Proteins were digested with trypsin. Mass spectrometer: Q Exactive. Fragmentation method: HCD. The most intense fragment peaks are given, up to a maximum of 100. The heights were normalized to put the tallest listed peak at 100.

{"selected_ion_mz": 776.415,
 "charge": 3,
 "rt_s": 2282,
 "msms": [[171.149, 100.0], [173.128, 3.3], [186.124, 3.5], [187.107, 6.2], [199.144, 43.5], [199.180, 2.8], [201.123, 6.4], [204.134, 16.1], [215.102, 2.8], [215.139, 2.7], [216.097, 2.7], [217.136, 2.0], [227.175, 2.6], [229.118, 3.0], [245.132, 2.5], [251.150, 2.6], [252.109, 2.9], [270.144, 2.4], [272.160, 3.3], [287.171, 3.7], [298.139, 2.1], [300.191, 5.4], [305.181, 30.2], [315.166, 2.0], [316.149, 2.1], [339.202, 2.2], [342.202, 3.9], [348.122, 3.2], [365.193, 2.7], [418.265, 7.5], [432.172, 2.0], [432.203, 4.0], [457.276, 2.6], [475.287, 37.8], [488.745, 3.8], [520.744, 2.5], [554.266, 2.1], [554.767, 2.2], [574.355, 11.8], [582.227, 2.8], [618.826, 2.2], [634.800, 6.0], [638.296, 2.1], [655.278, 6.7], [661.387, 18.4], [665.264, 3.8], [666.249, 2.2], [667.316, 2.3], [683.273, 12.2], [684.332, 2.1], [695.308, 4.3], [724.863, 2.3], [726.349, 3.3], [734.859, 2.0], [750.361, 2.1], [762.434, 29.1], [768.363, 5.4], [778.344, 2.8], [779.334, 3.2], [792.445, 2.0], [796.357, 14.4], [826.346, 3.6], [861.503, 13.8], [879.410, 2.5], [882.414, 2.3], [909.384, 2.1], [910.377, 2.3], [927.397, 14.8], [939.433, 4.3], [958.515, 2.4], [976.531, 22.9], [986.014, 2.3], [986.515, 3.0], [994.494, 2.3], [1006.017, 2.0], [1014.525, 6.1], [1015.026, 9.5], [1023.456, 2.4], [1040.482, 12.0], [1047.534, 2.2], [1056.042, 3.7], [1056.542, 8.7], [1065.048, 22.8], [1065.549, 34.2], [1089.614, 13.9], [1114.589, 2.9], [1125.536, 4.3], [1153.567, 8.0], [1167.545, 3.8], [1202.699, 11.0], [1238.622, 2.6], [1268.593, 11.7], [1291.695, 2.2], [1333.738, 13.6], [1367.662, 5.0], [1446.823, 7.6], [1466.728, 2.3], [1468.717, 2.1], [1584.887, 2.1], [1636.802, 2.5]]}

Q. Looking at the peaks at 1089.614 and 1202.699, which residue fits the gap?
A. That is a gap of 113.085, so it matches leucine or isoleucine (L/I) (residue mass 113.084).

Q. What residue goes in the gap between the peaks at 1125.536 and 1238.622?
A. The gap amounts to 113.086; the matching residue is leucine or isoleucine (L/I) at residue mass 113.084.

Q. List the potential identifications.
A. VVTGGTDNHLMLLDVTSVGLTGK
Assignment confidence: 99%

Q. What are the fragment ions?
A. 171.149 is a2+ | 186.124 is y2-H2O+ | 187.107 is y2-NH3+ | 199.144 is b2+ | 199.180 is int LL-CO | 201.123 is y4-NH3++ | 204.134 is y2+ | 215.102 is int DV | 215.139 is int LT | 216.097 is int TGG | 217.136 is int LM-CO | 227.175 is int LL | 229.118 is int LD | 245.132 is int LM | 251.150 is int HL | 252.109 is int NH | 272.160 is int GLT | 287.171 is y3-H2O+ | 298.139 is int DVT-H2O | 300.191 is b3+ | 305.181 is y3+ | 315.166 is int VTGG | 316.149 is int DVT | 339.202 is b4-H2O+ | 342.202 is int LLD | 365.193 is int NHL | 418.265 is y4+ | 432.203 is b9-H2O++ | 457.276 is y5-H2O+ | 475.287 is y5+ | 488.745 is b10-H2O++ | 554.266 is b11-H2O++ | 554.767 is b11-H2O++ M+1 | 574.355 is y6+ | 661.387 is y7+ | 724.863 is b14-H2O++ | 762.434 is y8+ | 792.445 is y15++ | 861.503 is y9+ | 958.515 is y10-H2O+ | 976.531 is y10+ | 986.014 is y19++ | 986.515 is y19++ M+1 | 994.494 is b10+ | 1006.017 is y20-NH3++ | 1014.525 is y20++ | 1015.026 is y20++ M+1 | 1056.042 is y21-H2O++ | 1056.542 is y21-NH3++ | 1065.048 is y21++ | 1065.549 is y21++ M+1 | 1089.614 is y11+ | 1114.589 is y22++ | 1125.536 is b11+ | 1202.699 is y12+ | 1238.622 is b12+ | 1333.738 is y13+ | 1446.823 is y14+ | 1466.728 is b14+

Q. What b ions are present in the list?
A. b2, b3, b10, b11, b12 and b14.

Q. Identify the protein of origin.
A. Serine hydroxymethyltransferase (glyA, B5Y8G6, Coprothermobacter proteolyticus), residues 305 to 327.

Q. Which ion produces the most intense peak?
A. The ion at m/z 171.149 is a2+, corresponding to the first 2 residues (VV), charge 1+, minus CO.